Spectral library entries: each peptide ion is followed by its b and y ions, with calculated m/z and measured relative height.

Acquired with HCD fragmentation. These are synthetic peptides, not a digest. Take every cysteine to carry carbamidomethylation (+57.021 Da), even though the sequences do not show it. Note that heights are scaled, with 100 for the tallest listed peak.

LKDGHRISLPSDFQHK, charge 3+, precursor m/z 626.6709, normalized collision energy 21
* 242.186 <14%> b2
* 429.709 <29%> y7++
* 510.801 <43%> b9++
* 660.357 <29%> b12++
* 761.400 <14%> y13++
* 818.913 <100%> y14++
* 858.410 <29%> y7

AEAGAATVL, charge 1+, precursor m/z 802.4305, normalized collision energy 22
* 400.183 <8%> b5
* 403.255 <5%> y4
* 471.220 <26%> b6
* 474.292 <1%> y5
* 531.314 <2%> y6
* 572.267 <39%> b7
* 602.351 <8%> y7
* 671.336 <100%> b8

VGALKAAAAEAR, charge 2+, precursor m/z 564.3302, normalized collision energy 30
* 157.097 <6%> b2
* 175.119 <4%> y1
* 228.134 <52%> b3
* 246.156 <34%> y2
* 341.218 <18%> b4
* 375.199 <2%> y3
* 394.225 <21%> y8++
* 446.236 <8%> y4
* 450.767 <15%> y9++
* 469.313 <6%> b5
* 477.274 <3%> b11++
* 486.285 <16%> y10++
* 514.796 <36%> y11++
* 517.273 <19%> y5
* 540.350 <15%> b6
* 588.310 <40%> y6
* 611.388 <6%> b7
* 659.347 <100%> y7
* 682.425 <3%> b8
* 753.462 <3%> b9
* 787.442 <49%> y8
* 882.504 <9%> b10
* 900.526 <5%> y9
* 971.563 <2%> y10

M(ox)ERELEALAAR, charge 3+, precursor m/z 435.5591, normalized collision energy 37
* 175.119 <63%> y1
* 215.642 <3%> y4++
* 217.097 <2%> b3++
* 246.156 <26%> y2
* 277.085 <2%> b2
* 281.618 <7%> b4++
* 317.193 <100%> y3
* 338.160 <2%> b5++
* 402.681 <2%> b6++
* 430.277 <62%> y4
* 433.186 <6%> b3
* 501.314 <67%> y5
* 514.796 <4%> y9++
* 562.229 <34%> b4
* 579.317 <2%> y10++
* 630.357 <19%> y6
* 675.313 <22%> b5
* 743.441 <3%> y7
* 804.356 <26%> b6
* 872.484 <2%> y8
* 875.393 <9%> b7

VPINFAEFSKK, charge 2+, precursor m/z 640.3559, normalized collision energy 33
* 147.113 <12%> y1
* 197.128 <27%> b2
* 275.208 <6%> y2
* 310.213 <5%> b3
* 362.240 <7%> y3
* 424.255 <5%> b4
* 485.753 <4%> y8++
* 509.308 <10%> y4
* 542.295 <6%> y9++
* 571.324 <3%> b5
* 590.822 <100%> y10++
* 638.351 <7%> y5
* 642.361 <1%> b6
* 709.388 <17%> y6
* 771.404 <2%> b7
* 856.456 <17%> y7
* 970.499 <50%> y8
* 1083.583 <24%> y9
* 1180.636 <8%> y10

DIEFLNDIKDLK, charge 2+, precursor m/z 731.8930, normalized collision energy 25
* 147.113 <25%> y1
* 229.118 <67%> b2
* 260.197 <100%> y2
* 358.161 <75%> b3
* 375.224 <17%> y3
* 503.319 <17%> y4
* 505.229 <42%> b4
* 553.316 <33%> y9++
* 616.403 <17%> y5
* 617.838 <83%> y10++
* 674.380 <17%> y11++
* 731.430 <17%> y6
* 845.473 <42%> y7
* 958.557 <33%> y8
* 1105.625 <25%> y9
* 1203.589 <33%> b10
* 1234.668 <17%> y10

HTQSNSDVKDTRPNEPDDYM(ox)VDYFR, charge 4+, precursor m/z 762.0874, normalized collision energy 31
* 175.119 <25%> y1
* 239.114 <54%> b2
* 322.187 <11%> y2
* 367.172 <11%> b3
* 423.694 <4%> y6++
* 454.204 <7%> b4
* 485.251 <82%> y3
* 505.226 <4%> y7++
* 556.752 <11%> b10++
* 568.247 <11%> b5
* 570.599 <7%> b15+++
* 600.278 <82%> y4
* 641.293 <14%> b17+++
* 655.279 <11%> b6
* 668.779 <11%> y10++
* 679.635 <36%> b18+++
* 685.326 <11%> b12++
* 699.346 <89%> y5
* 726.325 <11%> y17+++
* 733.989 <11%> b19+++
* 759.348 <11%> y18+++
* 770.306 <100%> b7
* 790.874 <4%> b14++
* 846.381 <39%> y6
* 855.396 <18%> b15++
* 869.375 <25%> b8
* 936.412 <25%> y23+++
* 961.435 <4%> b17++
* 967.423 <29%> y15++
* 970.095 <11%> y24+++
* 1009.445 <18%> y7
* 1018.949 <32%> b18++
* 1024.936 <32%> y16++
* 1088.984 <21%> y17++
* 1100.480 <11%> b19++
* 1112.497 <7%> b10
* 1124.472 <11%> y8
* 1138.518 <4%> y18++
* 1239.499 <7%> y9
* 1336.551 <11%> y10

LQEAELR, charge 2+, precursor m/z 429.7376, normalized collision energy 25
* 175.119 <3%> y1
* 242.150 <31%> b2
* 288.203 <12%> y2
* 371.193 <4%> b3
* 373.196 <8%> y6++
* 417.246 <5%> y3
* 488.283 <19%> y4
* 617.325 <100%> y5
* 745.384 <15%> y6

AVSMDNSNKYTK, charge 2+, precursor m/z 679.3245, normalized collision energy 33
* 147.113 <20%> y1
* 171.113 <53%> b2
* 248.160 <23%> y2
* 258.145 <36%> b3
* 389.185 <1%> b4
* 411.224 <17%> y3
* 427.722 <4%> y7++
* 485.235 <12%> y8++
* 504.212 <4%> b5
* 539.319 <7%> y4
* 550.756 <18%> y9++
* 594.272 <100%> y10++
* 618.255 <1%> b6
* 643.806 <12%> y11++
* 653.362 <6%> y5
* 705.287 <2%> b7
* 740.394 <14%> y6
* 854.437 <26%> y7
* 947.425 <2%> b9
* 969.464 <48%> y8
* 1100.504 <18%> y9
* 1110.488 <6%> b10
* 1187.536 <76%> y10
* 1211.536 <3%> b11

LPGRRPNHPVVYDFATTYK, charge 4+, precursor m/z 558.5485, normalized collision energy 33
* 147.113 <25%> y1
* 211.144 <4%> b2
* 310.176 <21%> y2
* 375.553 <11%> b10+++
* 396.235 <6%> b7++
* 411.224 <16%> y3
* 464.765 <72%> b8++
* 501.272 <10%> b13+++
* 512.271 <30%> y4
* 513.291 <16%> b9++
* 550.295 <7%> b14+++
* 562.825 <94%> b10++
* 583.309 <41%> y5
* 612.360 <81%> b11++
* 641.339 <10%> b17+++
* 652.332 <8%> y11++
* 655.343 <4%> y16+++
* 693.891 <13%> b12++
* 730.377 <38%> y6
* 751.405 <100%> b13++
* 824.939 <8%> b14++
* 845.404 <39%> y7
* 904.460 <7%> y15++
* 1008.467 <21%> y8
* 1107.536 <9%> y9

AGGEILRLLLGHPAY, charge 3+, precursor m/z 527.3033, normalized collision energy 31
* 129.066 <32%> b2
* 182.081 <5%> y1
* 186.087 <11%> b3
* 253.118 <5%> y2
* 315.130 <12%> b4
* 329.171 <2%> y6++
* 349.203 <9%> b7++
* 350.171 <97%> y3
* 405.745 <4%> b8++
* 428.214 <3%> b5
* 487.230 <4%> y4
* 520.306 <8%> y9++
* 544.251 <14%> y5
* 576.848 <29%> y10++
* 615.870 <3%> b12++
* 633.390 <42%> y11++
* 657.336 <21%> y6
* 664.396 <17%> b13++
* 697.399 <6%> b7
* 697.911 <13%> y12++
* 699.914 <1%> b14++
* 726.422 <65%> y13++
* 754.933 <100%> y14++
* 770.420 <4%> y7
* 810.483 <7%> b8
* 883.504 <2%> y8
* 923.567 <3%> b9
* 1093.673 <3%> b11

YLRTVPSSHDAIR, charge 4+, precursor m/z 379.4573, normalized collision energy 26
* 175.119 <9%> y1
* 217.132 <2%> b3++
* 267.655 <7%> b4++
* 277.155 <2%> b2
* 288.203 <4%> y2
* 294.819 <30%> y8+++
* 306.167 <19%> y5++
* 317.190 <1%> b5++
* 349.683 <16%> y6++
* 359.240 <16%> y3
* 393.199 <30%> y7++
* 413.558 <11%> y11+++
* 441.725 <100%> y8++
* 451.253 <38%> y12+++
* 474.267 <27%> y4
* 534.303 <22%> b4
* 611.326 <9%> y5
* 633.372 <10%> b5
* 698.358 <14%> y6
* 785.390 <17%> y7

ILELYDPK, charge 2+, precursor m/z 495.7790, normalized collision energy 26
* 147.113 <2%> y1
* 227.175 <39%> b2
* 244.166 <60%> y2
* 356.218 <16%> b3
* 359.193 <3%> y3
* 439.237 <3%> y7++
* 469.302 <4%> b4
* 522.256 <9%> y4
* 632.365 <1%> b5
* 635.340 <19%> y5
* 747.392 <6%> b6
* 764.383 <100%> y6
* 877.467 <29%> y7

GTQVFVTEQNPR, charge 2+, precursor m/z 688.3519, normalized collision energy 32
* 159.076 <3%> b2
* 175.119 <2%> y1
* 272.172 <13%> y2
* 287.135 <33%> b3
* 386.203 <18%> b4
* 514.273 <15%> y4
* 533.272 <5%> b5
* 632.340 <2%> b6
* 643.316 <16%> y5
* 744.363 <63%> y6
* 843.432 <57%> y7
* 990.500 <100%> y8
* 1089.569 <29%> y9
* 1217.627 <1%> y10